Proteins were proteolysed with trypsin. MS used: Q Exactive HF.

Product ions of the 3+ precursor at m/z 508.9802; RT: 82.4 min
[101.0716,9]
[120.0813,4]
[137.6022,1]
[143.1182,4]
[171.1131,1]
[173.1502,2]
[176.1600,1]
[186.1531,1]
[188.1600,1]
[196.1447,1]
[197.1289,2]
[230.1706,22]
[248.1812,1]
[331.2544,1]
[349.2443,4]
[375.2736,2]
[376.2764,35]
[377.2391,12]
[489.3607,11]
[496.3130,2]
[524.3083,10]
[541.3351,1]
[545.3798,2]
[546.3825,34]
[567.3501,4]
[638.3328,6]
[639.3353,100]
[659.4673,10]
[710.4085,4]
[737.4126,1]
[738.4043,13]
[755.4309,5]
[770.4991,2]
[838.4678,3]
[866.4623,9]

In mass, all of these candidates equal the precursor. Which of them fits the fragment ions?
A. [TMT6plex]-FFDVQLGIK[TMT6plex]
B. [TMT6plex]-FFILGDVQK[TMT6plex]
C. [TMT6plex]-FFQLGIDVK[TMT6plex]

Answer: A
Series b and y, matched ions: 9 for A, 3 for B and 3 for C.

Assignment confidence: almost certain
Annotation: 101.0716 = immonium Q | 120.0813 = immonium F | 143.1182 = int(LG-CO) | 171.1131 = int(LG) | 230.1706 = cleaved tag | 349.2443 = a1 | 376.2764 = y1 | 377.2391 = b1 | 489.3607 = y2 | 496.3130 = a2 | 524.3083 = b2 | 546.3825 = y3 | 639.3353 = b3 | 659.4673 = y4 | 710.4085 = a4 | 738.4043 = b4 | 770.4991 = y5-NH3 | 838.4678 = a5 | 866.4623 = b5